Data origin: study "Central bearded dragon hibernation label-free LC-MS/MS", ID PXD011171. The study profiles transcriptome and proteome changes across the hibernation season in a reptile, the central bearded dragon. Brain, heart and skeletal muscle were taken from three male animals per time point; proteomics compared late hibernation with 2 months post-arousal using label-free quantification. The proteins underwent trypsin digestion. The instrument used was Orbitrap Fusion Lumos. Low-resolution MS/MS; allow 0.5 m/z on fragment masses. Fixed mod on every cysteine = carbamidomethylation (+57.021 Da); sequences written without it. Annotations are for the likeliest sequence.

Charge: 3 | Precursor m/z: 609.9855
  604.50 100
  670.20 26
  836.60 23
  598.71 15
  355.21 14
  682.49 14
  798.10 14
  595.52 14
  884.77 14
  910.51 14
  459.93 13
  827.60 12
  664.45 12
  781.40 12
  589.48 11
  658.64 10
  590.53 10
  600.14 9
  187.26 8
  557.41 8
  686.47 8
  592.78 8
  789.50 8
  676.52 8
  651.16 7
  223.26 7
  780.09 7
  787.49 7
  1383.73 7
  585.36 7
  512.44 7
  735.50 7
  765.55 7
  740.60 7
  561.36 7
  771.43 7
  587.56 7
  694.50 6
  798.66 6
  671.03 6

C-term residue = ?
The residue is arginine (R).

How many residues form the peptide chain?
Its length is 15 residues.

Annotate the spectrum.
223.26: y3^2 +NRR
459.93: y7^2
658.64: y11^2
780.09: y13^2 +NQ
836.60: y14^2 +L
512.44: b4
682.49: b6 +IG
781.40: b7 +V
910.51: b8 +E
1383.73: b12
557.41: y4-NH3
787.49: y6-NH3
664.45: b6-H2O
740.60: b13-H2O^2
827.60: b14^2 or y14-H2O^2

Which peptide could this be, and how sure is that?
RLNQIGVENTEENRR [near certain, 99%]

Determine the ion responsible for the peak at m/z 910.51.
The m/z 910.51 peak is b8, meaning the first 8 residues (RLNQIGVE), charge 1+.

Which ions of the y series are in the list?
y3, y7, y11, y13 and y14.